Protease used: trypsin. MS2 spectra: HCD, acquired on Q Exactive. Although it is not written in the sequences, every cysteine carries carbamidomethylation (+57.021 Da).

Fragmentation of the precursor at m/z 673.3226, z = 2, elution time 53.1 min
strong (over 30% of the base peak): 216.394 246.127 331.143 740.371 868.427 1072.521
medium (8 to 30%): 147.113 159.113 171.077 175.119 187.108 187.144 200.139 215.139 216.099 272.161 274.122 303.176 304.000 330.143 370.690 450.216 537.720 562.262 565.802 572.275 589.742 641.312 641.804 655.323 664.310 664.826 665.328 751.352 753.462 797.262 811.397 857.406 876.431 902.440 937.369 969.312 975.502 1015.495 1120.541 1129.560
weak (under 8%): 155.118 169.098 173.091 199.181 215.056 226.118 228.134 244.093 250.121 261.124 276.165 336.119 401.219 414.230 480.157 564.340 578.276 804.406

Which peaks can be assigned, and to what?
{"internal AP": 169.098, "y1": 175.119, "internal GAP": 226.118, "internal DAG": 244.093, "a2": 246.127, "b2": 274.122, "y3": 303.176, "b3": 331.143, "y8²⁺": 370.690, "y6": 572.275, "precursor-H2O²⁺": 664.310, "y8": 740.371, "y9": 811.397, "y10": 868.427, "y11": 1015.495, "y12": 1072.521}

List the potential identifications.
CLGFGAPAGPDAGR (secure, 99%)